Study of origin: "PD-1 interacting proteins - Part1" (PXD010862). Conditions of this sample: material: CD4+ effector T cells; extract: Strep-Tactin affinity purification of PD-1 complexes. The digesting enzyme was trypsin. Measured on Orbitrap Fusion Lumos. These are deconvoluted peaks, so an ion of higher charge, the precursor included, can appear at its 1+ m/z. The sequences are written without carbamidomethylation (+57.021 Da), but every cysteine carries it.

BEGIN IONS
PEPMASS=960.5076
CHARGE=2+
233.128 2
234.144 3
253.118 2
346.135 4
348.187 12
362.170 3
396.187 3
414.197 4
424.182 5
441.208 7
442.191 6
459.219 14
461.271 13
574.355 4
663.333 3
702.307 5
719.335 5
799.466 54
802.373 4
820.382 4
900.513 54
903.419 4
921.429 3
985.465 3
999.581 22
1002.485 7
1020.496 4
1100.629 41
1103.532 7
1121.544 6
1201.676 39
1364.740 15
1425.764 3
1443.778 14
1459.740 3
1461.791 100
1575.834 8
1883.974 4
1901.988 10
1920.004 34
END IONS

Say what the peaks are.
234.144: y2 +SK | 348.187: y3 +N | 461.271: y4 +I | 574.355: y5 +I | 799.466: y7 +PQ | 900.513: y8 +T | 999.581: y9 +V | 1100.629: y10 +T | 1201.676: y11 +T | 1364.740: y12 +Y | 1461.791: y13 +P | 1575.834: y14 +N | 459.219: b5 | 719.335: b7 +PY | 820.382: b8 +T | 921.429: b9 +T | 1020.496: b10 +V | 1121.544: b11 +T | 1459.740: b14 +PQI | 1443.778: y13-H2O | 441.208: b5-H2O | 442.191: b5-NH3 | 702.307: b7-NH3 | 802.373: b8-H2O | 903.419: b9-H2O | 1002.485: b10-H2O | 1103.532: b11-H2O | 1920.004: precursor | 346.135: SGSN internal | 362.170: PYT internal | 663.333: PYTTVT internal

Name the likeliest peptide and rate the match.
LSGSNPYTTVTPQIINSK [high, 99%]

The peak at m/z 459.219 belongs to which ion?
The ion b5 accounts for m/z 459.219: the first 5 residues (LSGSN), charge 1+.

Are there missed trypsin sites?
None present.

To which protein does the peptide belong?
Alpha-actinin-4 (Actn4, P57780), residues 606 to 623.

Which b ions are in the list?
b5, b7, b8, b9, b10, b11 and b14.